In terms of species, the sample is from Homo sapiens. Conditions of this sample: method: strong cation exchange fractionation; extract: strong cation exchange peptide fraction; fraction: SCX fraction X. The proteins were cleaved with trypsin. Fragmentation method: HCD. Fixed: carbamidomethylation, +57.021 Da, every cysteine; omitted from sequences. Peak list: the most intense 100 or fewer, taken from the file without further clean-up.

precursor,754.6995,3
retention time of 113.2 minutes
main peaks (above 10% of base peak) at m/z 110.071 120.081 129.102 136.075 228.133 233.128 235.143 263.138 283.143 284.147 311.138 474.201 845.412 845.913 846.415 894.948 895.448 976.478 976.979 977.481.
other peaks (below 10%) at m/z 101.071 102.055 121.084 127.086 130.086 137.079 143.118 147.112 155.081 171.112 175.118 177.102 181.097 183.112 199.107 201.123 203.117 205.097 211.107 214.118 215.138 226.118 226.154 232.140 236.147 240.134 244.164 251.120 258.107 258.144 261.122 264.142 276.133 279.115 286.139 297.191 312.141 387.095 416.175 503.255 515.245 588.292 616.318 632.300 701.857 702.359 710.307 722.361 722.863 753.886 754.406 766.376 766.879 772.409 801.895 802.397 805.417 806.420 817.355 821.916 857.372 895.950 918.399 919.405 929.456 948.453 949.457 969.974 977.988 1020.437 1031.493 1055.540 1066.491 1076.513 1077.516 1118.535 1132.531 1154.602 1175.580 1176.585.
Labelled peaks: 101.071 (Imm-Q), 102.055 (Imm-E), 120.081 (Imm-F), 121.084 (Imm-F isotope), 136.075 (Imm-Y), 137.079 (Imm-Y isotope), 175.118 (y1), 228.133 (int(QV)), 235.143 (int(YV-CO)), 236.147 (int(YV-CO) isotope), 240.134 (int(KE-H2O)), 258.107 (int(EQ)), 258.144 (int(KE)), 263.138 (int(YV)), 264.142 (int(YV) isotope), 283.143 (a2), 284.147 (a2 isotope), 311.138 (b2), 312.141 (b2 isotope), 416.175 (int(SAEQ)), 474.201 (b3), 503.255 (y4), 588.292 (y10++), 632.300 (y5), 701.857 (y12++), 702.359 (y12++ isotope), 766.376 (y13++), 766.879 (y13++ isotope), 801.895 (y14++), 802.397 (y14++ isotope), 845.412 (y15++), 845.913 (y15++ isotope), 846.415 (y15++ 2nd isotope), 894.948 (y16++), 895.448 (y16++ isotope), 895.950 (y16++ 2nd isotope), 948.453 (y8), 949.457 (y8 isotope), 976.478 (y17++), 976.979 (y17++ isotope), 977.481 (y17++ 2nd isotope), 977.988 (y17++ 3rd isotope), 1076.513 (y9), 1077.516 (y9 isotope), 1175.580 (y10), 1176.585 (y10 isotope)
Proposed sequence: YFYVSAEQVVQGMKEAQER
Confidence: secure
Modifications: none
Chemical formula: C100H152N26O32S
Theoretical neutral mass: 2261.0787 Da
Organism: Homo sapiens
Neutral mass: 2261.077 Da
Residues whose order the peaks leave open: Y1-F2, Q8-V9, G12-K14, A16-E18